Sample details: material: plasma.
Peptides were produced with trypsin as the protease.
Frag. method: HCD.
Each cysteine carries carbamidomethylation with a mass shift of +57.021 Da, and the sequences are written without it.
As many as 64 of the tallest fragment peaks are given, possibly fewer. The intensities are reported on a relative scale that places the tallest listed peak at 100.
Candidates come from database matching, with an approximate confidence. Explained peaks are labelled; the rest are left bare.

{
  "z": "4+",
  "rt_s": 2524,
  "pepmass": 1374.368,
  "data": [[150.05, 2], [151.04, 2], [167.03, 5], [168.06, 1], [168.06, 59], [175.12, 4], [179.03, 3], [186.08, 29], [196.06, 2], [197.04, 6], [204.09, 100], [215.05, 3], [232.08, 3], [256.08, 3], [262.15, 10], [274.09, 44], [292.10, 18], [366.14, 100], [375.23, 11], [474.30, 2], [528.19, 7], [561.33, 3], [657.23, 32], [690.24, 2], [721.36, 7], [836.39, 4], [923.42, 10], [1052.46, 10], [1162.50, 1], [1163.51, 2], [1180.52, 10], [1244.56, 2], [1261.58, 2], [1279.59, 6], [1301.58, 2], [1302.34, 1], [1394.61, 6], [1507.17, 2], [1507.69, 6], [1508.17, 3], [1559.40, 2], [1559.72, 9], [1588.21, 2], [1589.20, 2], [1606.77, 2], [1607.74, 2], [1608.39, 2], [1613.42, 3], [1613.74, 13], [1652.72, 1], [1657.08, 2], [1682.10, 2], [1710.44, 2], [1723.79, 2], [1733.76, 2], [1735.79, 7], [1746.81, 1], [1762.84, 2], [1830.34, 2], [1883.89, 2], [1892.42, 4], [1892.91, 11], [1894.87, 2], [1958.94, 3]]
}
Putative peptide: no peptide assigned
Observed mass: 5493.443 Da